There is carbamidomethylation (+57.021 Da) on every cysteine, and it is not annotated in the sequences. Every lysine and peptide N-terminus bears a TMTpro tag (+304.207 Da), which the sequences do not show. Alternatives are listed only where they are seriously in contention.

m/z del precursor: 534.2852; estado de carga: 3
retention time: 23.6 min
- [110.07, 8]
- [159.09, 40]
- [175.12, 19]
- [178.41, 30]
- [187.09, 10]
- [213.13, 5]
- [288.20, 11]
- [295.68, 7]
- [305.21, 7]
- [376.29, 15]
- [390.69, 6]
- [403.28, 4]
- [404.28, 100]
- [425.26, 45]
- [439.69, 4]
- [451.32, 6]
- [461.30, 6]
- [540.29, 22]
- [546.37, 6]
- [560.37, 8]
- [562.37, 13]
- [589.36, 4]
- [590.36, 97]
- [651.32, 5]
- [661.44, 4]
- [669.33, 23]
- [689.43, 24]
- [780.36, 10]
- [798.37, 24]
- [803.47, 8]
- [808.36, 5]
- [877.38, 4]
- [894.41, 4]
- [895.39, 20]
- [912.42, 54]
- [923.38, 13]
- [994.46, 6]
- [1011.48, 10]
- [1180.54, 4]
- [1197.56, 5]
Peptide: VWVNEEDHLR
Reliability: firm
Not ruled out: none
PTMs: only the fixed ones
Theoretical neutral mass: 1599.8330 Da
Mass error: +0.5 ppm
Intensity explained: 85%
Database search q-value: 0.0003
Precursor neutral mass: 1599.834 Da
Cleavage: one end was not made by the enzyme
Residues the ladder does not order: none
Matched peaks: b1 = 404.28 | b2 = 590.36 | y7 = 912.42 | y3 = 425.26 | Imm-W = 159.09 | y6 = 798.37 | b3 = 689.43 | y5 = 669.33 | y4 = 540.29 | y7-NH3 = 895.39 | y1 = 175.12 | a1 = 376.29 | a2 = 562.37 | y2 = 288.20 | y6-H2O = 780.36 | y8 = 1011.48 | Imm-H = 110.07 | b4 = 803.47 | cleaved tag = 305.21 | y6-H2O²⁺ = 390.69 | y8-NH3 = 994.46 | y5-H2O = 651.32 | y3²⁺ = 213.13 | y9 = 1197.56 | y7-H2O = 894.41 | a3 = 661.44 | y9-NH3 = 1180.54

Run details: The sample was obtained from Homo sapiens. Experimental condition: strain: HCT116; material: cell lysate; extract: soluble fraction after 48-58 °C heat gradient; multiplexed treatments: water control, O-acetyl-ADP-ribose, ADP-ribose, nicotinamide, NAD, AMP (1 mM each). The peptides come from proteins digested with trypsin. Measured on Orbitrap Fusion Lumos (HCD).